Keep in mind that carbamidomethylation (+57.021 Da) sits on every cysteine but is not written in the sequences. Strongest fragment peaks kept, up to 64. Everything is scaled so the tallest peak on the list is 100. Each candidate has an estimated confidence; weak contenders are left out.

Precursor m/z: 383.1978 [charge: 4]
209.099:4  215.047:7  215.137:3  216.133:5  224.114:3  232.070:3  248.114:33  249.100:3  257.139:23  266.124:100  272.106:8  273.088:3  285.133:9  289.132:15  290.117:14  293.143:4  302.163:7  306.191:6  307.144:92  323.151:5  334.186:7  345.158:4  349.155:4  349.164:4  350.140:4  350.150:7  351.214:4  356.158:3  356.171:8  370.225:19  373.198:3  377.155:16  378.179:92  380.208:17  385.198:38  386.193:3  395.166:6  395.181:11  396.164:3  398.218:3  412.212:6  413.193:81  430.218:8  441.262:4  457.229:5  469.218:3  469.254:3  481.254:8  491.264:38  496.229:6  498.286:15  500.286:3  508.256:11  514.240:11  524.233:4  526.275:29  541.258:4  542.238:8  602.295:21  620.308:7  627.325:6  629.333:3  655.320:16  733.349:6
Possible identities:
* ELPIGEVGELWCK | possible, 60%
* something else | possible, 40%
Neutral mass: 1528.762 Da
Fragment annotation:
  307.144 y_2
  289.132 y_2-H2O
  290.117 y_2-NH3
  215.137 a_2
Probable second peptide in the scan: GAHFIELACK/3 at m/z 382.53, with b_3 266.124, y_3 378.179, b_4 413.193, y_4 491.264, b_5 526.275, y_5 620.308, b_6 655.320

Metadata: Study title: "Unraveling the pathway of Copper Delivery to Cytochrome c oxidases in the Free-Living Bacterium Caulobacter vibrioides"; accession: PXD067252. Sample from Caulobacter vibrioides NA1000. The sample: strain: NA1000; material: whole cells. Enzyme used for proteolysis: trypsin. The mass spectrometer was timsTOF Pro.